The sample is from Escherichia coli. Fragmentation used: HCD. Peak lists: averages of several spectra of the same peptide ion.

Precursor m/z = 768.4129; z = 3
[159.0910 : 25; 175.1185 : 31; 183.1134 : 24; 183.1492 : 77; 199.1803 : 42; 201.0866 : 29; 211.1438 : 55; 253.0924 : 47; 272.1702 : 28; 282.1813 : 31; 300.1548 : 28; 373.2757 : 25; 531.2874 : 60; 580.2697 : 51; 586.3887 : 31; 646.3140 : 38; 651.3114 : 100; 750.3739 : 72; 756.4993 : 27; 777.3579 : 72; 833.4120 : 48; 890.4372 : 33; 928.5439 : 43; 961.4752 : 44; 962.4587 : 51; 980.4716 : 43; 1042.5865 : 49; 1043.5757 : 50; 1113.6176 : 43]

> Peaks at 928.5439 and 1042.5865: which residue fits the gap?
Subtraction gives 114.0426, which matches the residue mass of asparagine (N) (114.0429).

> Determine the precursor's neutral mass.
By the relation M = (m/z − 1.00728) × 3, M is 2302.217 Da.

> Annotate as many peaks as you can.
373.28  y3
586.39  y5
756.50  y7
928.54  y9
1042.59  y10
1113.62  y11
253.09  b2
580.27  b5
651.31  b6
750.37  b7
980.47  b9
833.41  b8-H2O
962.46  b9-H2O
183.15  PL-CO internal
211.14  PL internal
282.18  PLA internal
1043.58  y10+i

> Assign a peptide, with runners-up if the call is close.
DHLDVAVTEPLANGDGLNVLIK
Estimated confidence: almost certain, 99%
Close rivals: none close

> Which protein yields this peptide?
23S rRNA 5-hydroxycytidine C2501 synthase (rlhA, P76104), residues 330 to 351.